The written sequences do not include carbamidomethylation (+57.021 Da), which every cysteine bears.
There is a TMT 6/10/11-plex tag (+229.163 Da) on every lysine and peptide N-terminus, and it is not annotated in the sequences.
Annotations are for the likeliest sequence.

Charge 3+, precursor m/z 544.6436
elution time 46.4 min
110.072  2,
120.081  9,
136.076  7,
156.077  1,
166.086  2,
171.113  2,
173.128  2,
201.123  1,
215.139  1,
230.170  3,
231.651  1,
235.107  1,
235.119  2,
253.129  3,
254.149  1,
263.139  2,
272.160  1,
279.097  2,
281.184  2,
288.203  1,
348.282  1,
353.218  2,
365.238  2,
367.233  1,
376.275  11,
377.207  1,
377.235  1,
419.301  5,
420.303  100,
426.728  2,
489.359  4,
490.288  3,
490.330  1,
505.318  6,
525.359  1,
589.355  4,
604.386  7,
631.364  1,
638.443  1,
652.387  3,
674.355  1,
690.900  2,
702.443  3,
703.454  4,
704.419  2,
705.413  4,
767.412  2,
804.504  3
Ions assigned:
  376.275 y1
  120.081 F immonium
  136.076 Y immonium
  505.318 y2
  589.355 b3
  230.170 intact tag
  702.443 b4
  490.288 b2
  652.387 y3
  767.412 y4
  638.443 b4-CH4SO
  525.359 b3-CH4SO
  377.207 b1
Top candidate: M(+15.99)IVIYDFEK
Estimated probability: 0.99
Runners-up: none
Modifications: oxidation on M1
Chemical formula: C71[13C]8H124N12[15N]2O20S
Explained intensity: 24%
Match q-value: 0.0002
From protein: Uncharacterized protein (DQK91_15585, A0A6P1ZGZ1)
Taxon: Oceanidesulfovibrio marinus
Precursor neutral mass: 1630.909 Da
Stretches of unproven order: none

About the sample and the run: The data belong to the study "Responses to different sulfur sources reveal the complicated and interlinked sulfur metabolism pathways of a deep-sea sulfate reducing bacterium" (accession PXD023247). The sample was taken from Oceanidesulfovibrio marinus. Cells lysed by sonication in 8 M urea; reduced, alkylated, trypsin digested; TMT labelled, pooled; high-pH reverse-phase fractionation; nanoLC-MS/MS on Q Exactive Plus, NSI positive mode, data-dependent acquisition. Experimental condition: run type: fraction series; strain: CS1; material: cells. The proteins had been digested by trypsin. Spectra were recorded on Q Exactive Plus using HCD fragmentation.